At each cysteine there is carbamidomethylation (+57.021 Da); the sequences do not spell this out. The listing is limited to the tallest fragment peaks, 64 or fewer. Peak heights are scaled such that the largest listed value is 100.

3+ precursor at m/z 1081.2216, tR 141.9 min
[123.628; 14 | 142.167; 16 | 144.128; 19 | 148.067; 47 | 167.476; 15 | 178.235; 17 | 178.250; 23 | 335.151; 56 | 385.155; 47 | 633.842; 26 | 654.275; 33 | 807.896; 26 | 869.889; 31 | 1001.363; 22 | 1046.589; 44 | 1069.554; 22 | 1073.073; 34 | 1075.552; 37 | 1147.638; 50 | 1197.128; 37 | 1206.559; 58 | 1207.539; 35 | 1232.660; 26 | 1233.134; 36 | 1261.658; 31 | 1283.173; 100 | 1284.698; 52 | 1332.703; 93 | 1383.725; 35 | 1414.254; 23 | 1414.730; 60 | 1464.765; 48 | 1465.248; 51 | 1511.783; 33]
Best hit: not identified
Observed mass: 3240.643 Da

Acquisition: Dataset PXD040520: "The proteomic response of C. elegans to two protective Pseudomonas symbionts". Biological source: Caenorhabditis elegans. The study asks how two protective Pseudomonas isolates from the natural C. elegans microbiota change the host proteome. Wild-type worms were raised on peptone-free medium plates with lawns of P. lurida MYb11, P. fluorescens MYb115 or the control E. coli OP50, and were harvested as young adults, with four biological replicates per diet. Conditions of this sample: material: whole body; genotype: wild type; treatment: Pseudomonas lurida MYb11; time: 12 h post L4 (young adult); medium: peptone-free medium plates. Cleaved with trypsin. How were the spectra acquired? On Orbitrap Fusion Lumos, using HCD.